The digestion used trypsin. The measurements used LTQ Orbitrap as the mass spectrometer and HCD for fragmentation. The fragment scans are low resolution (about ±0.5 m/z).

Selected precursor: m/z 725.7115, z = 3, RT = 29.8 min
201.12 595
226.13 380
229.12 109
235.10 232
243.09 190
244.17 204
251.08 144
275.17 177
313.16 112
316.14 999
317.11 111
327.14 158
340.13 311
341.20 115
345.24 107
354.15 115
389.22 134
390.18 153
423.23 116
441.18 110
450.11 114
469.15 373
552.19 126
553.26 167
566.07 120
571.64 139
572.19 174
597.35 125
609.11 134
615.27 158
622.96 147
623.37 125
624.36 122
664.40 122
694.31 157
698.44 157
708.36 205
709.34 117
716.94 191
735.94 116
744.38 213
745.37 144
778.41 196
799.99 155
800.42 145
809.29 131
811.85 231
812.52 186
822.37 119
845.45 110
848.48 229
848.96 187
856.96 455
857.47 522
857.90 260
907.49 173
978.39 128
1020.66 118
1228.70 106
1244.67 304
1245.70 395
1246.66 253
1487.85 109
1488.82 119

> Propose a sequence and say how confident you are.
1) SLDFPQNEPQIKNQFNKK 99%

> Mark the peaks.
- b2, 201.12
- y2, 275.17
- b3, 316.14
- y3, 389.22
- y14^3+, 571.64
- y10^2+, 622.96
- y5, 664.40
- y12^2+, 744.38
- y6, 778.41
- y14^2+, 856.96
- y10, 1244.67
- y12, 1487.85
- y12 isotope, 1488.82

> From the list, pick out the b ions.
b2 and b3.

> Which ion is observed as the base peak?
m/z 316.14 is b3: the first 3 residues (SLD), charge 1+.

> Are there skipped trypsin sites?
The enzyme failed to cut after K12 and K17, giving a count of 2.

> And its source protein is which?
Serum response factor-binding protein 1 (SRFBP1, Q8NEF9), residues 367 to 384.